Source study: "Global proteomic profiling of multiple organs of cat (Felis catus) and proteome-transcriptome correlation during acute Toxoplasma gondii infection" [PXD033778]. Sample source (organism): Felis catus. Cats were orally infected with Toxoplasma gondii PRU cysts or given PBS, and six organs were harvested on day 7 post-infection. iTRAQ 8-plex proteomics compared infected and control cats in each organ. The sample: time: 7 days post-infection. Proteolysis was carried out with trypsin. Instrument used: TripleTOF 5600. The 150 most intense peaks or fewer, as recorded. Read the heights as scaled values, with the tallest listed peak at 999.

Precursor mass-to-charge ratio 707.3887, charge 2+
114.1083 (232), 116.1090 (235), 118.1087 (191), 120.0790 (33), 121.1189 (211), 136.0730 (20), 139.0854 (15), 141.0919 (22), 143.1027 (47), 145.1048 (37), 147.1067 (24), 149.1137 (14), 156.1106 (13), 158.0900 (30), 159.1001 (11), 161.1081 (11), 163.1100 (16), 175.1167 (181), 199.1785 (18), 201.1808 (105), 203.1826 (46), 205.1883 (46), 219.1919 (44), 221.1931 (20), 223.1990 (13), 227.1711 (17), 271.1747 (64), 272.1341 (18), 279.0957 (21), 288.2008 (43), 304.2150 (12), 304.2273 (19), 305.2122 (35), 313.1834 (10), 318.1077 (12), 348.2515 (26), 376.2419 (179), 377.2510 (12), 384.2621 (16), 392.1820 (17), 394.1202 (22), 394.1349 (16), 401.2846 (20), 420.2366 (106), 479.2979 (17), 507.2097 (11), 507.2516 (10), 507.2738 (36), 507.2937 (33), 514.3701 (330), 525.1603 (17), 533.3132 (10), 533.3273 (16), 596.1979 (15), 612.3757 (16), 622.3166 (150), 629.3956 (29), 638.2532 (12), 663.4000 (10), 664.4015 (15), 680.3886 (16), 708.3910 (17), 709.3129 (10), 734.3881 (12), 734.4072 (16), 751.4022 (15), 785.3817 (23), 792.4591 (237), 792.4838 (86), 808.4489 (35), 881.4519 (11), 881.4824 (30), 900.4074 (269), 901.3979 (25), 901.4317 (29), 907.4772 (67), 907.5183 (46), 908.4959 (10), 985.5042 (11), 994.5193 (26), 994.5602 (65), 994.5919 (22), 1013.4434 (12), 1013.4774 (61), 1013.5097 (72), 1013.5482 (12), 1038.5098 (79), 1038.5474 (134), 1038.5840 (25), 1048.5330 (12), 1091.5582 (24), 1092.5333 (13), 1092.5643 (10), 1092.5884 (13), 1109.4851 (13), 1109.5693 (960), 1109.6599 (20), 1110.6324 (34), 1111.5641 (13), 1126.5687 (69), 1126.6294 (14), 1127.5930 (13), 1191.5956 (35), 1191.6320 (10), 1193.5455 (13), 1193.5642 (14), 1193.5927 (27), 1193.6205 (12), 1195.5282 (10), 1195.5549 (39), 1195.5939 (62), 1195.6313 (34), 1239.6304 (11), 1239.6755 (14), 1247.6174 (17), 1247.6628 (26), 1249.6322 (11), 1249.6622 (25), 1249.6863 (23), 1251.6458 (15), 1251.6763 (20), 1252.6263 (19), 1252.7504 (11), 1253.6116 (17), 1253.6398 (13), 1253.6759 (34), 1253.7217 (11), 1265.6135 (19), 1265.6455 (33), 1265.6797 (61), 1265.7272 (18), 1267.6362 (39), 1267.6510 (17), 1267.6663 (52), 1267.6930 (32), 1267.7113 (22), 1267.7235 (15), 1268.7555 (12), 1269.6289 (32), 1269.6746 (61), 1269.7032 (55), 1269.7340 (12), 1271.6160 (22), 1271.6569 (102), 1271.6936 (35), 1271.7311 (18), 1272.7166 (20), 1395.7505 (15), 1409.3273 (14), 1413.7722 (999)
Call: [iTRAQ8plex]-AMDYDLLLR
Confidence in the match: 99%
Next best: none in contention
Modifications: an iTRAQ 8-plex tag on the N-terminus
Molecular formula: C56[13C]7H104N15[15N]O18S
Matched intensity: 50%
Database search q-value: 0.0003
Protein's organism: Felis catus
Order taken from the database: none
Fragment matches: 1413.77 [precursor]; 514.37 [y4]; 900.41 [b5]; 792.46 [y6]; 116.11 [reporter ion]; 114.11 [reporter ion]; 121.12 [reporter ion]; 118.11 [reporter ion]; 175.12 [y1]; 376.24 [b1]; 622.32 [b3]; 1038.55 [y8]; 1126.57 [b7]; 907.48 [y7]; 271.17 [y2-NH3]; 1013.48 [b6]; 288.20 [y2]; 305.21 [whole tag]; 507.29 [b2]; 158.09 [y1-NH3]; 629.40 [y5]; 348.25 [a1]; 785.38 [b4]; 394.12 [internal DYD]; 401.28 [y3]; 136.07 [Y immonium]; 392.18 [internal YDL]; 525.16 [internal MDYD]; 479.30 [a2]; 384.26 [y3-NH3]; 612.38 [y5-NH3]; 1239.68 [b8]; 507.21 [internal DYDL]